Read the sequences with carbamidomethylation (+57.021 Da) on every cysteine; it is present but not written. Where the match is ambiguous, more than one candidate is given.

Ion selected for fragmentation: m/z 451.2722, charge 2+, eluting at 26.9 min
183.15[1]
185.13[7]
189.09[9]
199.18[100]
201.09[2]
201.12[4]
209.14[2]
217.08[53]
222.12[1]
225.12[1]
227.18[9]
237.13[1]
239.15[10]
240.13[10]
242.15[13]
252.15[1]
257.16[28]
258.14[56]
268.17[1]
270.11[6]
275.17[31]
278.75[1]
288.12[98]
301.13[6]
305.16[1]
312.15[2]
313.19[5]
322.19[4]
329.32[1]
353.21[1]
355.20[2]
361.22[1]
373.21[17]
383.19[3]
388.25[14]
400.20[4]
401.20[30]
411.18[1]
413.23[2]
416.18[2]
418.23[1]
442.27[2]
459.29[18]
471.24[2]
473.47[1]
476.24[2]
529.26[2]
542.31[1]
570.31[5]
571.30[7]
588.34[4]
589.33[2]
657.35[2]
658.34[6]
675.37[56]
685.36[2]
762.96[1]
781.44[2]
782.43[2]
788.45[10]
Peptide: LISEAIQK, probability 0.99
Modified residues: none
Molecular formula: C40H72N10O13
Calculated mass: 900.5280 Da
Error: +2.0 ppm
Matched intensity: 84%
Cleavages seen: 6 of 7
Species: Leishmania mexicana
Stretches of unproven order: Q7-K8
Matched peaks:
- int(AI), 185.13
- int(SE-CO), 189.09
- a2, 199.18
- int(EA), 201.09
- int(IS), 201.12
- int(SE), 217.08
- b2, 227.18
- int(IQ), 242.15
- y2-H2O, 257.16
- y2-NH3, 258.14
- int(SEA-H2O), 270.11
- y2, 275.17
- int(SEA), 288.12
- int(AIQ), 313.19
- y3, 388.25
- int(ISEA), 401.20
- precursor-H2O^2+, 442.27
- y4, 459.29
- y5, 588.34
- y6-H2O, 657.35
- y6-NH3, 658.34
- y6, 675.37
- y7, 788.45

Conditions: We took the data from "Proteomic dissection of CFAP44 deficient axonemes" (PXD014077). Derived from Leishmania mexicana MHOM/GT/2001/U1103. Promastigotes extracted with 1% octylglucoside, then 1M NaCl; flagellar skeletons purified by sucrose gradient centrifugation; FASP tryptic digestion; LC-MS/MS on Q Exactive; label-free quantitation (SINQ). Experimental condition: strain: MHOM/GT/2001/U1103 Cas9 T7; material: flagellar skeletons (axonemes) of promastigotes; genotype: parental (Cas9 T7); extract: detergent- and salt-insoluble flagellar skeleton fraction. The peptides come from proteins digested with trypsin. Instrument used: Q Exactive. Fragmentation used: HCD.